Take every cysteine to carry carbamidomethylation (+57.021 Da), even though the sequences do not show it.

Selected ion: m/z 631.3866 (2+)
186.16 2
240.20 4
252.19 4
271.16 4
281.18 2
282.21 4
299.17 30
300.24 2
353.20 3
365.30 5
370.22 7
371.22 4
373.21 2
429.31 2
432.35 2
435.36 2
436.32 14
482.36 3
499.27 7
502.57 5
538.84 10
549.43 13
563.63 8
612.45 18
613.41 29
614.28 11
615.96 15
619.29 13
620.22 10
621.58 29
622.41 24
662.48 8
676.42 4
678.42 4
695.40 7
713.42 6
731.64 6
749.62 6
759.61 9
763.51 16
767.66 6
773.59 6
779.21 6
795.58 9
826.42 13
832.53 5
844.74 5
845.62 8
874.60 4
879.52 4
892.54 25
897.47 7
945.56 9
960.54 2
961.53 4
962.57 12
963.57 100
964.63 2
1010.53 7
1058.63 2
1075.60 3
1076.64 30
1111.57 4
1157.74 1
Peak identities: 186.16 b2; 252.19 y2; 271.16 a3; 281.18 b3-H2O; 282.21 b3-NH3; 299.17 b3; 353.20 b4-NH3; 365.30 y3; 370.22 b4; 436.32 y4; 499.27 b5; 538.84 y10^2; 549.43 y5; 662.48 y6; 695.40 b7-H2O; 713.42 b7; 763.51 y7; 826.42 b8; 874.60 y8-H2O; 879.52 b9-H2O; 892.54 y8; 897.47 b9; 945.56 y9-H2O; 963.57 y9; 964.63 y9 isotope; 1010.53 b10; 1058.63 y10-H2O; 1076.64 y10; 1111.57 b11
Peptide: NAIAETIIALTK(+4) - 99%
Chemical formula: C56H96[2H]4N14O18 | Calculated mass: 1260.7591 Da | Error: -0.4 ppm | Backbone bonds with an ion: 10 of 11 | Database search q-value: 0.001 | Organism: Homo sapiens | Measured neutral mass: 1260.759 Da

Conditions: Taxonomy: Homo sapiens. Protein cleavage by trypsin. The instrument used was LTQ Orbitrap Velos. The fragment scans are low resolution (about ±0.5 m/z).